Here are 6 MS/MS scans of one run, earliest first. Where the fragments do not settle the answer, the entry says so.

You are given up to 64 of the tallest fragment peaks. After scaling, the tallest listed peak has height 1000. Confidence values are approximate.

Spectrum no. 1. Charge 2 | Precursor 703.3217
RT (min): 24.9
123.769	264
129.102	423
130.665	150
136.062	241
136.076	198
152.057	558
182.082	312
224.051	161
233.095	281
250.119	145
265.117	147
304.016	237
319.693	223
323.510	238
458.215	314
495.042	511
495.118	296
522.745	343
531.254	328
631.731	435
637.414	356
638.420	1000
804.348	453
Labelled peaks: no assignments
Likeliest peptide: not identified

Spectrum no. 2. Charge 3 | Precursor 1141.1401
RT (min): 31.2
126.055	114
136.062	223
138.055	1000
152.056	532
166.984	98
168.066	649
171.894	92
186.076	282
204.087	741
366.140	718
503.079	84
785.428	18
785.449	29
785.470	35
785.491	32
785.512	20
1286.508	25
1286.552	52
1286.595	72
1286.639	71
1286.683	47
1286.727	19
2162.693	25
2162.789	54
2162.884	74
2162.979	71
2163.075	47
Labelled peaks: no assignments
Likeliest peptide: unassigned

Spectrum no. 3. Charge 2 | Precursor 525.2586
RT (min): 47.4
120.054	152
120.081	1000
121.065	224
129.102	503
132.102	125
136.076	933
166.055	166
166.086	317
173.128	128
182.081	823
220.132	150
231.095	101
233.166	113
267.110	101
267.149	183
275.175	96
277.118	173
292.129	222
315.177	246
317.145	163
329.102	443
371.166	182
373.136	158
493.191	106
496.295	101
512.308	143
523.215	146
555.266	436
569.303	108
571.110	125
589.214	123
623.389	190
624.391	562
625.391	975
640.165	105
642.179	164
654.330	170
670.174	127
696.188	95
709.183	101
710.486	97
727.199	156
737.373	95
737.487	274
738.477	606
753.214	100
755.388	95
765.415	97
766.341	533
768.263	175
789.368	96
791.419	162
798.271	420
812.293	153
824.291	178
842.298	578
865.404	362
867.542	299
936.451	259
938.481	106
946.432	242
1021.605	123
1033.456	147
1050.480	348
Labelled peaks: 120.081 -> imm F, 555.266 -> b5, 166.086 -> y1, 277.118 -> y2-H2O, 654.330 -> b6, 755.388 -> b7, 737.373 -> b7-H2O
Likeliest peptide: HAFQAVTEF - 75%

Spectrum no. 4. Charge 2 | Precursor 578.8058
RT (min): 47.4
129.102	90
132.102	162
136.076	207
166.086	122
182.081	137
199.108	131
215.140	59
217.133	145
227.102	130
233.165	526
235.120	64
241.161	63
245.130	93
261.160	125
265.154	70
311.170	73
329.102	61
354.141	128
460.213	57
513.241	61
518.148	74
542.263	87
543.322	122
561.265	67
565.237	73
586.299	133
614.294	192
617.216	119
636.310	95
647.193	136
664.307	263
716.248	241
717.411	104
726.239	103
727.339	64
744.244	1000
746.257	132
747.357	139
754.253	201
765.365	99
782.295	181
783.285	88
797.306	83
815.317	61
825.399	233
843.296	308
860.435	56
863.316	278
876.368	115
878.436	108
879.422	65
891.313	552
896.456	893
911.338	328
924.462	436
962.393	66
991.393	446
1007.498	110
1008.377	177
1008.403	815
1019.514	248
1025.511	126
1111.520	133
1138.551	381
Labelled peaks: 896.456 -> y8, 233.165 -> a2, 924.462 -> b8, 825.399 -> b7, 614.294 -> b5, 132.102 -> y1, 586.299 -> a5, 354.141 -> internal-SEH, 1025.511 -> b9, 261.160 -> b2, 543.322 -> y5, 1007.498 -> b9-H2O, 878.436 -> y8-H2O, 879.422 -> y8-NH3, 215.140 -> y2-H2O
Likeliest peptide: FLSEHPNVTL - 90%

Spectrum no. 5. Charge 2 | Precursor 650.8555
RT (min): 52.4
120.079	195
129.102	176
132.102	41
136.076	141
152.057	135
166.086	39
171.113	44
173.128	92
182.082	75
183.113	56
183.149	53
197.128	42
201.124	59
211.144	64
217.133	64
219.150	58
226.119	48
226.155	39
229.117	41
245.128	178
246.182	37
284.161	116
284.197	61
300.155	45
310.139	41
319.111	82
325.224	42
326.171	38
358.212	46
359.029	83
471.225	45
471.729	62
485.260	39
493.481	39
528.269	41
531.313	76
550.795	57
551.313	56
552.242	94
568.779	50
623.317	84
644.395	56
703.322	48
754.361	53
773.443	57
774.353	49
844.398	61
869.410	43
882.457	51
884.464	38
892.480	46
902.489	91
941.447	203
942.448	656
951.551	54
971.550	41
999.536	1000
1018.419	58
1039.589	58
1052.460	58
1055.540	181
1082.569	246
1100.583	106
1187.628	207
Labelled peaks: 999.536 -> y9, 1082.569 -> y10-H2O, 1187.628 -> y11, 1055.540 -> b10, 284.161 -> b3-H2O, 1100.583 -> y10, 173.128 -> a2, 902.489 -> y8, 531.313 -> y5, 284.197 -> internal-LGL, 201.124 -> b2, 773.443 -> y7, 550.795 -> y10++, 183.113 -> b2-H2O, 644.395 -> y6, 300.155 -> internal-ELG, 528.269 -> b5, 884.464 -> y8-H2O, 246.182 -> y2
Likeliest peptide: ISTPEELGLDKV - 99%

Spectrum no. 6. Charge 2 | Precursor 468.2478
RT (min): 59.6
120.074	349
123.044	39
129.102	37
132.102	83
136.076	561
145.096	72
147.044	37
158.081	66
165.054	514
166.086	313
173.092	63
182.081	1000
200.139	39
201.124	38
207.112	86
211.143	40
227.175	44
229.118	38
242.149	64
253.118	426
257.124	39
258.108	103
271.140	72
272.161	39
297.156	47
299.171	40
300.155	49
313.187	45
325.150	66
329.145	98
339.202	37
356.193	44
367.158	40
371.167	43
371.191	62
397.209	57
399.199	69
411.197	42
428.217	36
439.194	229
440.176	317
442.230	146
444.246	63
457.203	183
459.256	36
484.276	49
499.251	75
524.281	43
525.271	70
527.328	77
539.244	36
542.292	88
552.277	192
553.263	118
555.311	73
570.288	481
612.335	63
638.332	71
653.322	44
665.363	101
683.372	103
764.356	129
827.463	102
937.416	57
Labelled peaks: 182.081 -> y1, 136.076 -> imm Y, 570.288 -> b6, 253.118 -> y2, 440.176 -> b5-NH3, 439.194 -> b5-H2O, 552.277 -> b6-H2O, 457.203 -> b5, 553.263 -> b6-NH3, 683.372 -> b7, 258.108 -> internal-AAD, 329.145 -> internal-AAAD, 542.292 -> a6, 271.140 -> b3, 325.150 -> b4-NH3, 371.191 -> internal-AADL, 300.155 -> internal-ADL, 227.175 -> internal-LL, 201.124 -> internal-DL-CO, 229.118 -> internal-DL
Likeliest peptide: QAAADLLAY - 95%

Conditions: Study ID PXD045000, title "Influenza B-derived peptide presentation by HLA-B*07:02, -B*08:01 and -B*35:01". This sample is of Homo sapiens origin. Sample details: strain: C1R.B*35:01; material: B-lymphoblastoid cells; genotype: transfected with HLA-B*35:01; treatment: uninfected; extract: HLA class I peptides immunopurified with W6/32 antibody; fraction: pool 1. No enzymatic digestion preceded the measurement of these peptides. Which instrument? Q Exactive.